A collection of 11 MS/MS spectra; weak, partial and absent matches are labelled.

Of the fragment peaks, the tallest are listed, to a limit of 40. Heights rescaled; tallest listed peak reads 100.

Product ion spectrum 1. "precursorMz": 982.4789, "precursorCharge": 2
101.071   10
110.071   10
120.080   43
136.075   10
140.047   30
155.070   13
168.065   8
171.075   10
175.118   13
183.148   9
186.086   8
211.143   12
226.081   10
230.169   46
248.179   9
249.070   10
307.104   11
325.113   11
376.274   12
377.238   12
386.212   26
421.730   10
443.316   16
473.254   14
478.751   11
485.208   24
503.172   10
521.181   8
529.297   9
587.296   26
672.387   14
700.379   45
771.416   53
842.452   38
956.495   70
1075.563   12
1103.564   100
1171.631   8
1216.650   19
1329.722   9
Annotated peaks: y2 +DD at 249.070 | y5 +QGS at 521.181 | b2 +[+229.1629]-NE at 473.254 | b3 +N at 587.296 | b4 +L at 700.379 | b5 +A at 771.416 | b6 +A at 842.452 | b7 +N at 956.495 | b8 +F at 1103.564 | b9 +L at 1216.650 | b10 +L at 1329.722 | y5-H2O at 503.172 | a4 at 672.387 | a8 at 1075.563 | AN internal at 186.086 | Imm-Q at 101.071 | Imm-F at 120.080 | intact tag at 230.169
Peptide call: [+229.1629]-NENLAANFLLNQGSDD, 99%
Modified residues: a TMT 6/10/11-plex tag on the N-terminus
Molecular formula: C80[13C]4H131N22[15N]O31
Mass error: -2.7 ppm
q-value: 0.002
Observed mass: 1962.943 Da

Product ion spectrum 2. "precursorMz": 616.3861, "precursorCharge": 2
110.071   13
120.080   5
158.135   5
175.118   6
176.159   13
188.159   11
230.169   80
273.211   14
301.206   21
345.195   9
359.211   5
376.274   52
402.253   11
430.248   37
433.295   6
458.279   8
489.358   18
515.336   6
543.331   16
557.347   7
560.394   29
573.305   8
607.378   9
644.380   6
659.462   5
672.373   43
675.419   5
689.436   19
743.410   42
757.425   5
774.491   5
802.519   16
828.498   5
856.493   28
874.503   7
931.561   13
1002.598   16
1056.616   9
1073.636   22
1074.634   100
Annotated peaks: y1 +R at 175.118 | y4 +LAR at 515.336 | y5 +E at 644.380 | b1 +[+229.1629]-A at 301.206 | b2 +T at 402.253 | b6 at 828.498 | a1 at 273.211 | intact tag at 230.169
Peptide call: [+229.1629]-ATALELARR at M+2, 75%; or [+229.1629]-AIEEAIK[+229.1629], 10%; or anything else, 15%
More than one peptide fits the precursor and some of the fragments.
Observed mass: 1230.758 Da (M+2 peak)

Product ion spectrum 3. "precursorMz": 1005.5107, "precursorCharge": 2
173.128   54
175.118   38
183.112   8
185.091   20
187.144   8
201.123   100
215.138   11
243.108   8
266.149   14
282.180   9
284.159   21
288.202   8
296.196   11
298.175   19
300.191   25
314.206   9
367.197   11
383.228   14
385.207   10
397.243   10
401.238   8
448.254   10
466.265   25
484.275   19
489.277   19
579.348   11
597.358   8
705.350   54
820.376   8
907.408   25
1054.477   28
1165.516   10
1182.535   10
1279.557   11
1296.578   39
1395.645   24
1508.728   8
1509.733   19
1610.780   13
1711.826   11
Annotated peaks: y1 +R at 175.118 | y2 +I at 288.202 | y4 +NS at 489.277 | y6 +SE at 705.350 | y7 +D at 820.376 | y8 +S at 907.408 | y9 +F at 1054.477 | y10 +Q at 1182.535 | y11 +N at 1296.578 | y12 +V at 1395.645 | y13 +L at 1508.728 | b2 +SL at 201.123 | b3 +V at 300.191 | b4 +T at 401.238 | y10-NH3 at 1165.516 | y11-NH3 at 1279.557 | b2-H2O at 183.112 | b3-H2O at 282.180 | b4-H2O at 383.228 | b5-H2O at 484.275 | b6-H2O at 597.358 | a2 at 173.128 | TL-CO internal at 187.144 | TL internal at 215.138 | NQ internal at 243.108 | LVT-H2O internal at 296.196 | LVT internal at 314.206
Peptide call: SLVTTLVNQFSDSENSIR, 99%
Modified residues: none
Molecular formula: C85H140N24O32
Mass error: +0.1 ppm
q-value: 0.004
Observed mass: 2009.007 Da

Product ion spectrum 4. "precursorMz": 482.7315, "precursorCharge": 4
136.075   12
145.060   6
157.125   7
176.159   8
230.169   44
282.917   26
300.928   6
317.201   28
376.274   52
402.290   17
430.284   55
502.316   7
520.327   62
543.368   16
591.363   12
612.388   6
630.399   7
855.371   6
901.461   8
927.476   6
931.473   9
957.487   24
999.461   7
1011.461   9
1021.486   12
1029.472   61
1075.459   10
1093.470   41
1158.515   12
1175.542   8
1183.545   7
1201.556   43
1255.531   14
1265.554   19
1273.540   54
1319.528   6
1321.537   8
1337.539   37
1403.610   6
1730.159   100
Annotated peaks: y1 +K[+229.1629] at 376.274 | y3 +SG at 520.327 | y4 +A at 591.363 | b1 +[+229.1629]-S at 317.201 | b2 +I at 430.284 | b3 +I at 543.368 | b4 +S at 630.399 | b7 +M[+15.9949]YD[+37.9469] at 1093.470 | b9 +ED at 1337.539 | y3-H2O at 502.316 | y10-CH4SO at 1321.537 | b4-H2O at 612.388 | b7-CH4SO at 1029.472 | b7-H2O at 1075.459 | b8-CH4SO at 1158.515 | b9-CH4SO at 1273.540 | b9-H2O at 1319.528 | a2 at 402.290 | SG internal at 145.060 | Imm-Y at 136.075 | intact tag at 230.169
Peptide call: [+229.1629]-SIISM[+15.9949]YDEDASGK[+229.1629] with a calcium ion in place of two protons (+37.947 Da); the site is not settled, 90%
Observed mass: 1926.897 Da

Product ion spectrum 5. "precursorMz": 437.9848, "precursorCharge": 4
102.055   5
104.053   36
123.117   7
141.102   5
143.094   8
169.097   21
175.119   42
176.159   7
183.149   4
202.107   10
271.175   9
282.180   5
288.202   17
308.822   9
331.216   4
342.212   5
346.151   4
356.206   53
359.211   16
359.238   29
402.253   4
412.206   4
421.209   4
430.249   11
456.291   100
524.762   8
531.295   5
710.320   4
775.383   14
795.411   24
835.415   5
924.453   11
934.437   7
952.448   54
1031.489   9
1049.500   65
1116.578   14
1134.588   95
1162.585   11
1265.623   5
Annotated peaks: y1 +R at 175.119 | y2 +I at 288.202 | y3 +A at 359.238 | y4 +P at 456.291 | b1 +[+229.1629]-E at 359.211 | b2 +A at 430.249 | b4 +E[+37.9469]L at 710.320 | b6 +LE at 952.448 | b7 +P at 1049.500 | b8 +L at 1162.585 | y2-NH3 at 271.175 | y3-NH3 at 342.212 | b6-H2O at 934.437 | b7-H2O at 1031.489 | a1 at 331.216 | a2 at 402.253 | a6 at 924.453 | a8 at 1134.588 | PA-CO internal at 141.102 | PA internal at 169.097 | PAI internal at 282.180 | Imm-E at 102.055 | Imm-M at 104.053
Peptide call: [+229.1629]-EAELLEPLMPAIR and a calcium ion in place of two protons (+37.947 Da), position not fixed by the fragments, 90%
Observed mass: 1747.910 Da

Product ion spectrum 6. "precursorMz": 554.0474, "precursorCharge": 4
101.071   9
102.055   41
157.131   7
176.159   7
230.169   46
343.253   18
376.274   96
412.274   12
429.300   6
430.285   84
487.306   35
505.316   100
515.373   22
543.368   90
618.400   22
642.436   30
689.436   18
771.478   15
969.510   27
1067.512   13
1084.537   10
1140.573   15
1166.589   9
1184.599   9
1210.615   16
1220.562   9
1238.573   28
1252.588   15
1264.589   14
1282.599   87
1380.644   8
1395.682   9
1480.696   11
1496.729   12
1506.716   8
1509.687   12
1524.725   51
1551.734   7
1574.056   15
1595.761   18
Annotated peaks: y1 +K[+229.1629] at 376.274 | y2 +E at 505.316 | y3 +L at 618.400 | y4 +A at 689.436 | y7 +D[+37.9559]IE at 1084.537 | b1 +[+229.1629]-L at 343.253 | b2 +S at 430.285 | b3 +I at 543.368 | b4 +V at 642.436 | b5 +E at 771.478 | b9 at 1282.599 | b10 +I at 1395.682 | b11 +E at 1524.725 | b12 +A at 1595.761 | y2-H2O at 487.306 | y7-NH3 at 1067.512 | b2-H2O at 412.274 | b9-H2O at 1264.589 | b11-H2O at 1506.716 | a3 at 515.373 | a11 at 1496.729 | Imm-Q at 101.071 | Imm-E at 102.055 | intact tag at 230.169
Peptide call: [+229.1629]-LSIVEQETDIEALEK[+229.1629], carrying a potassium ion in place of a proton (+37.956 Da) at an undetermined site, 90%
Observed mass: 2212.160 Da

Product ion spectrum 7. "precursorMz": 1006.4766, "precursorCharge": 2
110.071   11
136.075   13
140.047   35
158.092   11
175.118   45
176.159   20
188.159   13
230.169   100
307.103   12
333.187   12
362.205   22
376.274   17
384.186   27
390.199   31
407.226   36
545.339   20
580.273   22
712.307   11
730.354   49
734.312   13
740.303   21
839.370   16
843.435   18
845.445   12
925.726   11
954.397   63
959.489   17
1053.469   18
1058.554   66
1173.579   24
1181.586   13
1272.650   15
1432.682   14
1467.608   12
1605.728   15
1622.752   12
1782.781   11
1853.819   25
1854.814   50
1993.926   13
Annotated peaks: y1 +R at 175.118 | y3 +GT at 333.187 | y5 +LV at 545.339 | y8 +GNE at 845.445 | y9 +N at 959.489 | y10 +V at 1058.554 | y11 +D at 1173.579 | y12 +V at 1272.650 | y13 +C[+57.0215] at 1432.682 | y14 +W[+3.9949] at 1622.752 | b1 +[+229.1629]-C[+57.0215] at 390.199 | b2 +W[+3.9949] at 580.273 | b3 +C[+57.0215] at 740.303 | b4 +V at 839.370 | b5 +D at 954.397 | b6 +V at 1053.469 | b10 at 1467.608 | y1-NH3 at 158.092 | y14-NH3 at 1605.728 | a1 at 362.205 | a3 at 712.307 | intact tag at 230.169
Peptide call: [+229.1629]-C[+57.0215]W[+3.9949]C[+57.0215]VDVNGNELVGTR, 90%
Modified residues: a TMT 6/10/11-plex tag on the N-terminus, carbamidomethylation on C1, oxidation to kynurenine on W2 and carbamidomethylation on C3
Molecular formula: C80[13C]4H135N24[15N]O28S2
Mass error: -3.4 ppm
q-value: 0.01
Observed mass: 2010.939 Da

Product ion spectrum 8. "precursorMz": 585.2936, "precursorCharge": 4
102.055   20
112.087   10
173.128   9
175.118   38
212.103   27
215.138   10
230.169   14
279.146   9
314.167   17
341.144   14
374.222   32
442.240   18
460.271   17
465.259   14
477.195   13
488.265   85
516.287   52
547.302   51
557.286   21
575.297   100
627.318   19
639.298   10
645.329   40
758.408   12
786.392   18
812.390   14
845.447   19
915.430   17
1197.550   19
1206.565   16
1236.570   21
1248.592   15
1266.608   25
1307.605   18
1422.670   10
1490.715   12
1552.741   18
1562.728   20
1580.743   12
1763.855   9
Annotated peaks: none made
Peptide call: no peptide assigned
Observed mass: 2337.145 Da

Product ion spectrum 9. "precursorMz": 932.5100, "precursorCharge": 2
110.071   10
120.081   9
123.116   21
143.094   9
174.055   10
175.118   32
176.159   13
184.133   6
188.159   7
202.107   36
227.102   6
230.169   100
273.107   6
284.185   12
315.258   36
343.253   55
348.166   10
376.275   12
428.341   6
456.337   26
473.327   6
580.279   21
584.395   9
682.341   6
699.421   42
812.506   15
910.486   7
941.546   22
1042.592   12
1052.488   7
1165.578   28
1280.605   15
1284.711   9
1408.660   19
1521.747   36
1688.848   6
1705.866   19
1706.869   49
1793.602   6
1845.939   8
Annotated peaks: y1 +R at 175.118 | y4 +TNW[+3.9949] at 580.279 | y8 at 1052.488 | y9 +L at 1165.578 | y10 +D at 1280.605 | y11 +Q at 1408.660 | y12 +I at 1521.747 | b1 +[+229.1629]-I at 343.253 | b2 +I at 456.337 | b3 +Q at 584.395 | b4 +D at 699.421 | b5 +L at 812.506 | b6 +E at 941.546 | b7 +T at 1042.592 | b9 +IE at 1284.711 | y2-NH3 at 348.166 | a1 at 315.258 | a2 at 428.341 | intact tag at 230.169
Peptide call: [+229.1629]-IIQDLETIETNW[+3.9949]R, 90%
Modified residues: a TMT 6/10/11-plex tag on the N-terminus and oxidation to kynurenine on W12
Molecular formula: C79[13C]4H135N20[15N]O27
Mass error: +6.1 ppm
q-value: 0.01
Observed mass: 1863.005 Da

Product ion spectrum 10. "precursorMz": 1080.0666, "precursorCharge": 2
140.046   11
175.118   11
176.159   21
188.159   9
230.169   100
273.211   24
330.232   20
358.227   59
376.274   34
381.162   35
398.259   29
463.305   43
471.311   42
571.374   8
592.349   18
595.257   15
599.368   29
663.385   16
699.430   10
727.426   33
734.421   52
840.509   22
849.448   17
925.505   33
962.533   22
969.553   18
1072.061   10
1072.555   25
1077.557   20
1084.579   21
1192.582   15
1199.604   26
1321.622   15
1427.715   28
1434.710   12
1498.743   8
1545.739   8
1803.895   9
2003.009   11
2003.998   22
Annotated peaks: y1 +R at 175.118 | y9 at 925.505 | b1 +[+229.1629]-C[+47.9847] at 381.162 | b3 +VD at 595.257 | intact tag at 230.169
Peptide call: [+229.1629]-C[+47.9847]VDTGGPITIPVGPETLGR, 40%; or anything else, 60%
Observed mass: 2158.119 Da

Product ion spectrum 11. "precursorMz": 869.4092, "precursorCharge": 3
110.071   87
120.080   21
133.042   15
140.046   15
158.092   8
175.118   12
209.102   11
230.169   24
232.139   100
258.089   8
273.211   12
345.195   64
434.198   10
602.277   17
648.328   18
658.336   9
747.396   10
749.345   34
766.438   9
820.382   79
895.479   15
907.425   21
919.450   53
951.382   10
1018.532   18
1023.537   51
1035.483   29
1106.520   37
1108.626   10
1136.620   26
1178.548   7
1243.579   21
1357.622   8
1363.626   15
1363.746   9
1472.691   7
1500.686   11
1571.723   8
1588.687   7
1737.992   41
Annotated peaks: y1 +R at 175.118 | y2 +G at 232.139 | y4 +SD at 434.198 | y6 +TL at 648.328 | y7 +V at 747.396 | y8 +C[+57.0215] at 907.425 | y9 +Q at 1035.483 | y10 +A at 1106.520 | y11 +H at 1243.579 | y12 +N at 1357.622 | y14 +C[+57.0215]A at 1588.687 | b1 +[+229.1629]-D at 345.195 | b3 +PC[+57.0215] at 602.277 | b4 +F at 749.345 | b5 +A at 820.382 | b6 +V at 919.450 | b8 +VC[+57.0215] at 1178.548 | b10 +AN at 1363.626 | b11 +H at 1500.686 | b12 +A at 1571.723 | y1-NH3 at 158.092 | a11 at 1472.691 | HA internal at 209.102 | PC[+57.0215] internal at 258.089 | Imm-H at 110.071 | Imm-F at 120.080 | Imm-C(cam) at 133.042 | intact tag at 230.169
Peptide call: [+229.1629]-DPC[+57.0215]FAVVC[+57.0215]ANHAQC[+57.0215]VTLSDGR, 99%
Modified residues: a TMT 6/10/11-plex tag on the N-terminus, carbamidomethylation on C3, carbamidomethylation on C8 and carbamidomethylation on C14
Molecular formula: C105[13C]4H173N32[15N]O35S3
Mass error: +0.7 ppm
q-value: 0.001
Observed mass: 2605.206 Da

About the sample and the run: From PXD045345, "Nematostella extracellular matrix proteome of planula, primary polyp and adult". The sample material stems from Nematostella vectensis. The digestion used trypsin. Mass spectrometer: Q Exactive.